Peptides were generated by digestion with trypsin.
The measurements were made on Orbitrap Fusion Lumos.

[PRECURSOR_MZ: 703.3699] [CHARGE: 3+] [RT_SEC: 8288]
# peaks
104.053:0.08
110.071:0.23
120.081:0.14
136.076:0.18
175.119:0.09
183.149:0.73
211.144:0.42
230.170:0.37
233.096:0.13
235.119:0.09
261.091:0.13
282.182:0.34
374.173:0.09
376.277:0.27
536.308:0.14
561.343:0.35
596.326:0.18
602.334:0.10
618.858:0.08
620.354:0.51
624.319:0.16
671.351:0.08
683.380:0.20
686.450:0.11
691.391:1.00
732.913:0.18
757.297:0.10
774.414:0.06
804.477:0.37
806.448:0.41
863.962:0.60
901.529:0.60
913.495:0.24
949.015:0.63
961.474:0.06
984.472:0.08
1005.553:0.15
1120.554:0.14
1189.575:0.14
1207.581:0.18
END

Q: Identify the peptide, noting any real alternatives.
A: MELLHPLGNDSPIAGFLQR
Estimated confidence: near certain, 99%

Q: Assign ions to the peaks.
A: 104.053 = Imm-M, 110.071 = Imm-H, 120.081 = Imm-F, 175.119 = y1, 233.096 = a2, 261.091 = b2, 282.182 = int(PIA), 374.173 = b3, 596.326 = a5, 620.354 = y5, 624.319 = b5, 691.391 = y6, 804.477 = y7, 901.529 = y8, 1120.554 = b10, 1189.575 = b11-H2O, 1207.581 = b11

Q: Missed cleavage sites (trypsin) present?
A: Missed cleavages: none.

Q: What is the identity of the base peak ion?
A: The ion y6 accounts for m/z 691.391: the last 6 residues (AGFLQR), charge 1+.

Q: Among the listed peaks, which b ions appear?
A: b2, b3, b5, b10 and b11.